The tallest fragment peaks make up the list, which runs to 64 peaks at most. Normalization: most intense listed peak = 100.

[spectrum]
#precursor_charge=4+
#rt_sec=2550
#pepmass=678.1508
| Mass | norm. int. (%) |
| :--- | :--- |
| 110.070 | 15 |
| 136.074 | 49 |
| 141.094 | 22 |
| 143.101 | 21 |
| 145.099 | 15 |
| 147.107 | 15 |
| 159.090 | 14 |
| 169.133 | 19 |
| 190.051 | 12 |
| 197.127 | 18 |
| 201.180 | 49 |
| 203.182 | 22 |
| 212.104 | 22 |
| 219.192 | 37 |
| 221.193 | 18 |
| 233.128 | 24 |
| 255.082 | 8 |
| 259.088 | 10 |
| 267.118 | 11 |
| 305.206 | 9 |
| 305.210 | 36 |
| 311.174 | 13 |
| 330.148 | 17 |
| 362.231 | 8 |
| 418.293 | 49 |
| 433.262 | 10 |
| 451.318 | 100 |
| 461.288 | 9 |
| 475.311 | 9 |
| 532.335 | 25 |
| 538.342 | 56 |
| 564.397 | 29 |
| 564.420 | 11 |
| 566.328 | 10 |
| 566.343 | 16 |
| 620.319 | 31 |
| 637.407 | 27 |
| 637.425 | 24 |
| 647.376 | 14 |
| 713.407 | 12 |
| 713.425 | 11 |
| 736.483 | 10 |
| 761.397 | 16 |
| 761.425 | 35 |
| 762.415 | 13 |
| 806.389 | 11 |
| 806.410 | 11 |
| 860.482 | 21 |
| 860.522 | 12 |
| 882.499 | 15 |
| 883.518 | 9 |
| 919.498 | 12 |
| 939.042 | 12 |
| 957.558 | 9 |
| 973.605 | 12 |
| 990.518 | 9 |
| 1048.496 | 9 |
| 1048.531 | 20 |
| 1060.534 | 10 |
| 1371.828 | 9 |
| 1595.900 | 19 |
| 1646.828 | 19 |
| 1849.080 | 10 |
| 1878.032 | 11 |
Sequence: [iTRAQ8plex]-LGGLNTLLGVEHSPALPVVSK[iTRAQ8plex], very likely, 90%
Mods: an iTRAQ 8-plex tag on the N-terminus and an iTRAQ 8-plex tag on K21
Chemical formula: C109[13C]14H209N31[15N]2O34
Share of listed intensity explained: 32%
Cleavages seen: 13 of 20
Observed mass: 2708.574 Da
Residues whose order the peaks leave open: L4-T6, L8-E11, H12-S13, P14-A15
Labelled peaks:
- imm(H), 110.070
- cleaved tag, 305.210
- b1, 418.293
- y1, 451.318
- b2, 475.311
- b3, 532.335
- y2, 538.342
- y3, 637.425
- y4, 736.483
- b6, 860.522
- b15^2+, 882.499
- b16^2+, 939.042
- b7, 973.605
- b11, 1371.828
- b13, 1595.900

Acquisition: The origin of the sample is Arachis hypogaea. Conditions of this sample: run type: fraction series; material: shell; extract: high-pH reversed-phase peptide fraction; itraq channels: mixed treatment conditions. Proteins were digested with trypsin. Measured on TripleTOF 5600.